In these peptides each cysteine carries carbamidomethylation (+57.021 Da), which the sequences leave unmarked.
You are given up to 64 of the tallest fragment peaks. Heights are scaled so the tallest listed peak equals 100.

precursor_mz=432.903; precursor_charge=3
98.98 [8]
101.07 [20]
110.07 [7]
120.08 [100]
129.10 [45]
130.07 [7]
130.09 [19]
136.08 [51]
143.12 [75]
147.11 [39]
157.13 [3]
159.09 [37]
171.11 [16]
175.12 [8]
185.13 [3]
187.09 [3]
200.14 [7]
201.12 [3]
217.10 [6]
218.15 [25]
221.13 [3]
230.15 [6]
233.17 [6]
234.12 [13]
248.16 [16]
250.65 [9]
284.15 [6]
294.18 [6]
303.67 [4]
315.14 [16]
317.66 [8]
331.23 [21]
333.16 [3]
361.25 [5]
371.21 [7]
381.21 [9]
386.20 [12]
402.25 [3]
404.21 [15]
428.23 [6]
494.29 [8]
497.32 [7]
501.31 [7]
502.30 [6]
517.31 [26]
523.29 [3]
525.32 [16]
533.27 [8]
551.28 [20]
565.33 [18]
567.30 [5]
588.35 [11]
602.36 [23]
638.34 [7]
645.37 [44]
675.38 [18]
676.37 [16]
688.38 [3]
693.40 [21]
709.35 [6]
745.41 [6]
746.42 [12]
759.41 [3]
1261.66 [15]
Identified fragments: y1+ = 147.11 | y2+ = 218.15 | y3+ = 331.23 | y4+ = 517.31 | y5+ = 588.35 | y6+ = 645.37 | y7+ = 746.42 | b2+ = 230.15 | b3++ = 159.09 | b4+ = 404.21 | b5+ = 551.28 | b7+ = 709.35 | y1-H2O+ = 129.10 | y1-NH3+ = 130.09 | y2-H2O+ = 200.14 | y2-NH3+ = 201.12 | y4-NH3++ = 250.65 | b4-H2O+ = 386.20 | b5-H2O+ = 533.27 | b6-H2O++ = 317.66 | a5+ = 523.29 | LA-CO internal = 157.13 | LA internal = 185.13 | GAW internal = 315.14 | AWL internal = 371.21 | GAWL internal = 428.23 | immonium F = 120.08
Shortlist:
1) KTSSFTGAWLAK, firm, 99%
Mods: none; Chemical formula: C60H93N15O17; Monoisotopic mass: 1295.6874 Da; Matched intensity: 53%; Precursor neutral mass: 1295.687 Da; Order not fixed by the main ion series: K1-T2

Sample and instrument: The origin of the sample is Nematostella vectensis. The digesting enzyme was trypsin. The spectra were recorded on Q Exactive. Peaks come from MaxQuant's processed lists, in which most multiply charged fragments are given as 1+.